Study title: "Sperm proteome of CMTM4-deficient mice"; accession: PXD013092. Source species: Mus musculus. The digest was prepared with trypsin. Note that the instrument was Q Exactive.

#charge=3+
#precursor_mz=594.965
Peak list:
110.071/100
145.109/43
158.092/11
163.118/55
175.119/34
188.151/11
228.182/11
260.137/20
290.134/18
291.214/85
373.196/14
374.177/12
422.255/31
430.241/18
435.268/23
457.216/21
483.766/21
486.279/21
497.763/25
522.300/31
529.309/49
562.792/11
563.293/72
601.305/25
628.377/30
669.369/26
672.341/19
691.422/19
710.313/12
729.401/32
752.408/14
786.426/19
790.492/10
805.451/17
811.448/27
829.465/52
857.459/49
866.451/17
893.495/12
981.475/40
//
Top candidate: (+144.10)-NNIHC(+57.02)NTIAPNAGSR (90%)
Chemical formula: C69[13C]3H119N26[15N]O24S; Calculated monoisotopic mass: 1781.8713 Da; Matched intensity: 23%; Bond coverage: 5 of 14; Observed mass: 1781.873 Da; Order not shown by the fragments: N1-N2, H4-I8, P10-S14
Ion assignments:
110.071  imm. H
145.109  whole tag
158.092  y1-NH3
175.119  y1
373.196  b2
486.279  b3
601.305  y6
672.341  y7